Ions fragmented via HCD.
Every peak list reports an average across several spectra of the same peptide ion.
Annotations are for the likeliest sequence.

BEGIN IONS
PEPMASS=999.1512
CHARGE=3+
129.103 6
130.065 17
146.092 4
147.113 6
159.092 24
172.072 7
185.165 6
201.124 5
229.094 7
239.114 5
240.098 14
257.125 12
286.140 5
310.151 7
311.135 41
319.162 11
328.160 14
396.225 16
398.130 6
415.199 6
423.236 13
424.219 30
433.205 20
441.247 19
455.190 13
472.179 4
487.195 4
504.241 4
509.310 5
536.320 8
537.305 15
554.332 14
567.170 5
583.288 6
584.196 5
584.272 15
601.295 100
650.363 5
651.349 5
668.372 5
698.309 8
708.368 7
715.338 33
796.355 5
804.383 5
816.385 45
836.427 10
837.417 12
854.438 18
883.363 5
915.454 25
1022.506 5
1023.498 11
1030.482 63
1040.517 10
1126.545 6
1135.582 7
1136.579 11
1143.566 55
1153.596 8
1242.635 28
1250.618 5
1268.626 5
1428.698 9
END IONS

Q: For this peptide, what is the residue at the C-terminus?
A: K (lysine).

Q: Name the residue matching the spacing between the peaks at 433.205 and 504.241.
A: They sit 71.036 apart, and that matches alanine (A) (residue mass 71.037).

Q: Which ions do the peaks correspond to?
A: 129.103 is y1-18 | 147.113 is y1 | 159.092 is immonium W | 172.072 is internal-NG | 201.124 is internal-VT | 229.094 is internal-NN | 239.114 is b2-18 | 240.098 is b2-17 | 257.125 is b2 | 286.140 is internal-GEV | 310.151 is b3-18 | 311.135 is b3-17 | 319.162 is y3 | 328.160 is b3 | 415.199 is y4-18 | 423.236 is b4-18 | 424.219 is b4-17 | 433.205 is y4 | 441.247 is b4 | 455.190 is internal-PANGD | 487.195 is internal-NGEW | 504.241 is y5 | 536.320 is b5-18 | 537.305 is b5-17 | 554.332 is b5 | 583.288 is y6-18 | 584.272 is y6-17 | 601.295 is y6 | 650.363 is b6-18 | 651.349 is b6-17 | 668.372 is b6 | 698.309 is y7-17 | 708.368 is b7-17 | 715.338 is y7 | 816.385 is y8 | 836.427 is b8-18 | 837.417 is b8-17 | 854.438 is b8 | 915.454 is y9 | 1022.506 is b9-18 | 1023.498 is b9-17 | 1030.482 is y10 | 1040.517 is b9 | 1126.545 is y11-17 | 1135.582 is b10-18 | 1136.579 is b10-17 | 1143.566 is y11 | 1153.596 is b10 | 1242.635 is y12 | 1250.618 is b11-18 | 1268.626 is b11 | 1428.698 is y14

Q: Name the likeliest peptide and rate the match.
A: QQALINGEWLDANNGEVIDVTNPANGDK 99%

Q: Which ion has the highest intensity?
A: The annotation at m/z 601.295 is y6, which stands for the last 6 residues (PANGDK), charge 1+.

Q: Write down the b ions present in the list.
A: b2, b3, b4, b5, b6, b8, b9, b10 and b11.

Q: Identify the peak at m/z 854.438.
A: m/z 854.438: b8, the first 8 residues (QQALINGE), charge 1+.